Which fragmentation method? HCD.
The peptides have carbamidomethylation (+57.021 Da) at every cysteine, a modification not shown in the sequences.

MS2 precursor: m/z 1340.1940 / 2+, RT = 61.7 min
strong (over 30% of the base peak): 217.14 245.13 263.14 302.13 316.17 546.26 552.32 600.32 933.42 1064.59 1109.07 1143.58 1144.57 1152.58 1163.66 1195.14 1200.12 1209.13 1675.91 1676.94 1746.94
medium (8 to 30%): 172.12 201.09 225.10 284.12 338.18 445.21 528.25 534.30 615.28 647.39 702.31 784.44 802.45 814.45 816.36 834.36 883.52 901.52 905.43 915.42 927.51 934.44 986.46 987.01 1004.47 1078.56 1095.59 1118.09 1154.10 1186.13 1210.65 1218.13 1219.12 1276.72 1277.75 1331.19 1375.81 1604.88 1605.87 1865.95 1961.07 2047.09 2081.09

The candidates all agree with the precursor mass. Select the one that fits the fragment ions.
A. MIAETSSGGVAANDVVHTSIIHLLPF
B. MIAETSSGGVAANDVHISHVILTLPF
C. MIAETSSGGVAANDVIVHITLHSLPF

Candidate C: MIAETSSGGVAANDVIVHITLHSLPF.

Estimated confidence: 99%
Peak labels: b24++ at 1209.13, b24-H2O++ at 1200.12, b23++ at 1152.58, y2+ at 263.14, y9+ at 1064.59, y16+ at 1746.94, a2+ at 217.14, b23-H2O++ at 1143.58, y5+ at 600.32, b2+ at 245.13, b3+ at 316.17, y10+ at 1163.66, b22++ at 1109.07, b5+ at 546.26, b10+ at 933.42, AET internal at 302.13, y15+ at 1675.91, AE internal at 201.09, LHS internal at 338.18, y7+ at 814.45, b9+ at 834.36, b4+ at 445.21, b19+ at 1865.95, b10-H2O+ at 915.42, b6-H2O+ at 615.28, b11+ at 1004.47, y14+ at 1604.88, y11+ at 1276.72, b5-H2O+ at 528.25, y12+ at 1375.81, precursor-H2O++ at 1331.19, b9-H2O+ at 816.36, HS internal at 225.10, a10+ at 905.43, y20+ at 2047.09, b11-H2O+ at 986.46, AET-H2O internal at 284.12, y24++ at 1218.13, b7-H2O+ at 702.31, y22++ at 1118.09